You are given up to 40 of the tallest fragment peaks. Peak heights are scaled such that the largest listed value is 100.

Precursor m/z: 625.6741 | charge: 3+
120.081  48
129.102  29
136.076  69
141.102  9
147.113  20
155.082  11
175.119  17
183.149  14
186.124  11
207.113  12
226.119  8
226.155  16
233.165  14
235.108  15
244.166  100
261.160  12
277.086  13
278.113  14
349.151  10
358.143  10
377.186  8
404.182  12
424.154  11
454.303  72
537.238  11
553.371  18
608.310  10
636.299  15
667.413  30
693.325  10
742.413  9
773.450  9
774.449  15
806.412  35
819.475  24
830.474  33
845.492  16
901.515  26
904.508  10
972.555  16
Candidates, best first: {"LFEM[Oxidation]VLGPAAYNVPLPK": "99%"}
Modifications: oxidation on M4 | Matched intensity: 77% | Backbone bonds with an ion: 11 of 16 | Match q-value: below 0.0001 | Species: Homo sapiens | Order not fixed by the main ion series: L1-F2, E3-M4, V5-G7, P14-L15
Peak labels: 244.166 -> y2; 454.303 -> y4; 136.076 -> imm Y; 120.081 -> imm F; 806.412 -> b7; 830.474 -> y7; 667.413 -> y6; 129.102 -> y1-H2O; 901.515 -> y8; 147.113 -> y1; 553.371 -> y5; 226.155 -> y2-H2O; 972.555 -> y9; 235.108 -> int AY; 278.113 -> int YN; 233.165 -> a2; 277.086 -> int EM[Oxidation]; 207.113 -> int AY-CO; 261.160 -> b2; 155.082 -> int GP; 537.238 -> b4; 424.154 -> int FEM[Oxidation]; 349.151 -> int AYN; 742.413 -> b7-CH4SO; 226.119 -> int GPA

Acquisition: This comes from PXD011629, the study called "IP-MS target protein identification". Monoclonal antibodies were used to immunoprecipitate their target proteins from cell culture extracts, maize or zebrafish tissue lysates. The specific bands, identified by comparison with a negative antibody control on SDS-PAGE and Western blot, were excised and analysed by LC-MS/MS to identify the antigen. Recorded for this sample: material: SDS-PAGE gel band of immunoprecipitate; treatment: immunoprecipitation with monoclonal antibody; extract: antibody pull-down, in-gel digest. The peptides result from digestion with trypsin. Spectra were acquired by HCD fragmentation.